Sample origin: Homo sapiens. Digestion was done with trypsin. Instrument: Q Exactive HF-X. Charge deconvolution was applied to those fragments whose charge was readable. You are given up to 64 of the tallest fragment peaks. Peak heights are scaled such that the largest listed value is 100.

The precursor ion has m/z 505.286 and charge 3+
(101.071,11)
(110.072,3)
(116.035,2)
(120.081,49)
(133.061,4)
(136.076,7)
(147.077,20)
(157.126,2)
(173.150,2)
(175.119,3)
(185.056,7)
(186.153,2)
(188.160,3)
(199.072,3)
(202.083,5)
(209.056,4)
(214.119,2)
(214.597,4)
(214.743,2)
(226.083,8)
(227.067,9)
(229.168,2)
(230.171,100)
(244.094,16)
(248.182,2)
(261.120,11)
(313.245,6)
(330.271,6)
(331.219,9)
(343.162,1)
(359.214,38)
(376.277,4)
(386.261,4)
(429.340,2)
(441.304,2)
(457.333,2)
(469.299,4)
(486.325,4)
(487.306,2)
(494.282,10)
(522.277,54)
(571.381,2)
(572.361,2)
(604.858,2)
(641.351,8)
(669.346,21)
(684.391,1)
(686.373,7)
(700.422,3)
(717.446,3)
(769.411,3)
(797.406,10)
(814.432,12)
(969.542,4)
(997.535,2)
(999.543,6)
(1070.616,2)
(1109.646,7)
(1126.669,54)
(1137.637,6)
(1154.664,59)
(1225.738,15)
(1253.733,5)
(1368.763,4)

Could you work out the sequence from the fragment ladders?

With m/z 505.286 and charge 3+, the precursor has a neutral mass of 1512.836 Da.

Reading from the C-terminal end, the y series starts at water plus a proton (19.018):
y1 147.077: +128.059 = Q
y2 261.120: +114.043 = N
y4 717.446: +456.326 = a gap (could be K(+229.16) + V, in either order)
How far from the last y ion to MH+? 796.40 = a gap, not read here

b ladder, starting at 1.007 for a proton, read from the N-terminus:
b1 359.214: +358.207 = E with the terminal +229.16
b2 522.277: +163.063 = Y
b3 669.346: +147.069 = F
b4 797.406: +128.060 = Q
b5 1154.664: +357.258 = K(+229.16)
b6 1253.733: +99.069 = V
Mass difference, last b ion to MH+ minus H2O: 242.10 = a gap (could be N + Q, in either order)

The match is [TMT6plex]-EYFQK[TMT6plex]VNQ (calculated mass 1512.834 Da).

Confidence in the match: firm, 99%
Fragment matches:
101.07 imm Q
120.08 imm F
136.08 imm Y
147.08 y1
214.12 internal-VN
230.17 whole tag
244.09 y2-NH3
261.12 y2
331.22 a1
343.16 y3-NH3
359.21 b1
429.34 internal-K[TMT6plex]V-CO
457.33 internal-K[TMT6plex]V
486.33 internal-QK[TMT6plex]
494.28 a2
522.28 b2
571.38 internal-K[TMT6plex]VN
641.35 a3
669.35 b3
684.39 b7++
700.42 y4-NH3
717.45 y4
769.41 a4
797.41 b4
1126.67 a5
1137.64 b5-NH3
1154.66 b5
1225.74 a6
1253.73 b6